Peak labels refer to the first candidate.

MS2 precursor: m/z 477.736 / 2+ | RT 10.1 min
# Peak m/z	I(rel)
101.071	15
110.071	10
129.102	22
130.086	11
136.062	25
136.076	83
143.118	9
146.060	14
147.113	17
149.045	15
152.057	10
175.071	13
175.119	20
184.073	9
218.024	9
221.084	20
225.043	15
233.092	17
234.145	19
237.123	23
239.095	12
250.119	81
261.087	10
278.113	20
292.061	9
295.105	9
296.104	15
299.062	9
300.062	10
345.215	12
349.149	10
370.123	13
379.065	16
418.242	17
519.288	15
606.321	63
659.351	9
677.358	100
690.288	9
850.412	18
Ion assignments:
mz,ion
175.119,y1
418.242,y4
519.288,y5
606.321,y6
677.358,y7
278.113,b2
349.149,b3
659.351,y7-H2O
261.087,b2-NH3
250.119,a2
136.076,imm. Y
Matches:
- NYASTGVSR | almost certain
Calculated monoisotopic mass: 953.4567 Da; Intensity explained: 51%; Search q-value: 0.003; Precursor neutral mass: 953.457 Da

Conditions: Proteins were proteolysed with trypsin. Spectra from Orbitrap Exploris 240, fragmentation method HCD.